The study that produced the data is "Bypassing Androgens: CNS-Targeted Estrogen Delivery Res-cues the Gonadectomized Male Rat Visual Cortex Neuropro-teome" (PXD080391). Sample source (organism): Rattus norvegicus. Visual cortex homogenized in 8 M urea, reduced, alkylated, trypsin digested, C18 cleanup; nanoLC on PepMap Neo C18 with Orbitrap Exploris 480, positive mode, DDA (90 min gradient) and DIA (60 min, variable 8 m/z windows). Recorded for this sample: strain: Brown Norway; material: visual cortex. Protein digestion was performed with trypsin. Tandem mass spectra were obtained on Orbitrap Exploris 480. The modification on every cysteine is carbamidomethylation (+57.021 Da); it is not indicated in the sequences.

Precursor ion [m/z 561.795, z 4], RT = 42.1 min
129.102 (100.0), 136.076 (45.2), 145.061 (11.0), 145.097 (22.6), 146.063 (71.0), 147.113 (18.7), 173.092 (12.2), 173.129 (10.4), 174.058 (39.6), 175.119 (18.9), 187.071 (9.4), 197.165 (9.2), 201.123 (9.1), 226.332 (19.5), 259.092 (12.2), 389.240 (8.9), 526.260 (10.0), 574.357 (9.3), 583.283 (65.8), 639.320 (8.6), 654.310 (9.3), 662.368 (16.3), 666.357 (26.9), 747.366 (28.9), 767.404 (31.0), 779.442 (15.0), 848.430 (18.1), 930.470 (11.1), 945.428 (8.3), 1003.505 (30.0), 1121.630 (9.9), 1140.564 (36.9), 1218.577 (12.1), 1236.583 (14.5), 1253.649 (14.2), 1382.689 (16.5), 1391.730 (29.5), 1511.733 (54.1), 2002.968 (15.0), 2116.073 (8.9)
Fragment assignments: 175.119 y1 | 666.357 y5 | 779.442 y6 | 173.092 b2 | 145.097 a2 | 136.076 Imm-Y
Peptide: TANKDHLVTAYNHLFESKR
Certainty: 60%
Also possible: none of these (40%)